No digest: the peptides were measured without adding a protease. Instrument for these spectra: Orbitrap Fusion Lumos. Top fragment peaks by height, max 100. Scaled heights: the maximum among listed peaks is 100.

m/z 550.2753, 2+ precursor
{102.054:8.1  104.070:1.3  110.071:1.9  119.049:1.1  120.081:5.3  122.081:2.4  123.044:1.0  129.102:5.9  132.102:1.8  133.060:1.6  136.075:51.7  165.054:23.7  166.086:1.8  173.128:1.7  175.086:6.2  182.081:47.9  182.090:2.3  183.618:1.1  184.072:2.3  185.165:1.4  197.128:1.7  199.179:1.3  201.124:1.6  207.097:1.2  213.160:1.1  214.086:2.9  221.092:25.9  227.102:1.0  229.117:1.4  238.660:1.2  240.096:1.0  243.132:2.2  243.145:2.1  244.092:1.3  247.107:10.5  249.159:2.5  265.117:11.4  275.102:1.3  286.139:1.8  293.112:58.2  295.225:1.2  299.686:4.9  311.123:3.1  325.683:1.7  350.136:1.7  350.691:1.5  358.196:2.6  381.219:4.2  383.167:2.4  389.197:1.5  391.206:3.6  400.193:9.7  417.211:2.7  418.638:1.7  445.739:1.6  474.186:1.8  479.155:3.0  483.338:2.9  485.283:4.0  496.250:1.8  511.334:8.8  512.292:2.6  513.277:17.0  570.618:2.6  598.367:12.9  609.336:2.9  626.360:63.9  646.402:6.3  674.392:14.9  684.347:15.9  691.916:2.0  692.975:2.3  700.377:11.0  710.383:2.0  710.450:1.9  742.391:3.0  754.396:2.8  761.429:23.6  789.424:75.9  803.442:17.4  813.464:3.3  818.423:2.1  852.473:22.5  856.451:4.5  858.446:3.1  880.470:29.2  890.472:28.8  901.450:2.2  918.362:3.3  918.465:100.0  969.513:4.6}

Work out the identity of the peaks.
ion	m/z
y1	182.081
y2	311.123
y3	474.186
y6	856.451
b2	244.092
b3	400.193
b4	513.277
b5	626.360
b6	789.424
b7	918.465
y2-H2O	293.112
b3-NH3	383.167
b4-NH3	496.250
b5-NH3	609.336
a4	485.283
a5	598.367
a6	761.429
a7	890.472
int QRIL	511.334
E immonium	102.054
Y immonium	136.075

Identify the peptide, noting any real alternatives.
DQRILYEY (confidence 99%)

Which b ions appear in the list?
b2, b3, b4, b5, b6 and b7.

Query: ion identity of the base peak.
m/z 918.465 is labelled b7, which refers to the first 7 residues (DQRILYE), charge 1+.